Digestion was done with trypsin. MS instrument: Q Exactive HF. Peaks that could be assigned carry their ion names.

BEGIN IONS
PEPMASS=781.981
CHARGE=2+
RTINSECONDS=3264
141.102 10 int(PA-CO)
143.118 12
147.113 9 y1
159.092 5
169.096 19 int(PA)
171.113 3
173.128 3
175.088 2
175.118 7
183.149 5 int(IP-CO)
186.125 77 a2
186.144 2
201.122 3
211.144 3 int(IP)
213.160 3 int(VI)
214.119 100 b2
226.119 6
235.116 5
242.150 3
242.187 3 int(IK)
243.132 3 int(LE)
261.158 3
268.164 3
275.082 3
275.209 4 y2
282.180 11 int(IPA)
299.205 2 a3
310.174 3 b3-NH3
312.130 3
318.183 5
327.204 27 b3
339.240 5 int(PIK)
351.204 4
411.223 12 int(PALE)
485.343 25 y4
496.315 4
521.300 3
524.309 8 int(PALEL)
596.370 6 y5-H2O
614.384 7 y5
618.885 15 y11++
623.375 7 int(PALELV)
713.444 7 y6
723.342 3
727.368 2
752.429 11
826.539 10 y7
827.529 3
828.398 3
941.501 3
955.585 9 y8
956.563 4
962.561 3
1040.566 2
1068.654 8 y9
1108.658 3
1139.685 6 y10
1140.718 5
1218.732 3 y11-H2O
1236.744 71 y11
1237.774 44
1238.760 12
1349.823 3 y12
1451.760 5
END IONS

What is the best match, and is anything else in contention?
{"NVIPALELVEPIKK": "99%"}

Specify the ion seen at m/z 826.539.
The identity of the m/z 826.539 peak is y7: the last 7 residues (LVEPIKK), charge 1+.

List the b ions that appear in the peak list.
b2 and b3.

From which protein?
Prosaposin (PSAP, P07602), residues 291 to 304.

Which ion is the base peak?
The ion b2 gives the peak at m/z 214.119; it corresponds to the first 2 residues (NV), charge 1+.